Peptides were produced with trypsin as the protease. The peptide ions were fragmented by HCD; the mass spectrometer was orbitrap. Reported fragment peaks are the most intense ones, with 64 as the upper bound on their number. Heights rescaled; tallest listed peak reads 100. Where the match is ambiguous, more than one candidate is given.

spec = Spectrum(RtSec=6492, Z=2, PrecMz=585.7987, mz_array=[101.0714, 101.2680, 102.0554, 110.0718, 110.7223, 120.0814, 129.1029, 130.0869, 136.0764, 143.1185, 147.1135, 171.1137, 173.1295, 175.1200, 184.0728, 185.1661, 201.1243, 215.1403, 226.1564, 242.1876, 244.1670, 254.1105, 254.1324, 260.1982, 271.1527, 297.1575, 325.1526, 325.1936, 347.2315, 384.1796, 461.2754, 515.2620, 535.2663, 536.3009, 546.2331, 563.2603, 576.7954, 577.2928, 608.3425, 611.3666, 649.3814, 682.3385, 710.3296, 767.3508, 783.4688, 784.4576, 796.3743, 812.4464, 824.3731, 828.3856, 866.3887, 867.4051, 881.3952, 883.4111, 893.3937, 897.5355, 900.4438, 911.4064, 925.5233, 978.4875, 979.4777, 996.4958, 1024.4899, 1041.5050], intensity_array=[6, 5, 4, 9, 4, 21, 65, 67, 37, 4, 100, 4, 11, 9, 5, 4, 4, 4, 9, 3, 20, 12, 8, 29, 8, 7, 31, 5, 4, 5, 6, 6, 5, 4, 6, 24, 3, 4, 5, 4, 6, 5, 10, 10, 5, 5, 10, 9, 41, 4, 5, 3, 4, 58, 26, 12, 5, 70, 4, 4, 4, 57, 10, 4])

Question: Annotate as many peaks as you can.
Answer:
y(1)	147.1135
y(2)	260.1982
y(3)	347.2315
y(5)	461.2754
y(6)	608.3425
y(8)	900.4438
b(2)	271.1527
b(4)	563.2603
b(5)	710.3296
b(6)	767.3508
b(6)(2+)	384.1796
b(7)	824.3731
b(8)	911.4064
b(9)	1024.4899
y(1)-H2O	129.1029
y(1)-NH3	130.0869
y(2)-H2O	242.1876
b(4)-NH3	546.2331
b(8)-H2O	893.3937
a(4)	535.2663
a(5)	682.3385
a(7)	796.3743
a(8)	883.4111
a(9)	996.4958
prec-H2O(2+)	576.7954
prec-NH3(2+)	577.2928
int SI-CO	173.1295
int SI	201.1243
imm E	102.0554
imm F	120.0814
imm Y	136.0764

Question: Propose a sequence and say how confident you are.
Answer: NRYEFGGSIK 99%

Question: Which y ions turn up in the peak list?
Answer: y1, y2, y3, y5, y6 and y8.

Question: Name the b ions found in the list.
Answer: b2, b4, b5, b6, b7, b8 and b9.

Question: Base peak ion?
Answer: The signal at m/z 147.1135 is annotated y(1): the last residue (K), charge 1+.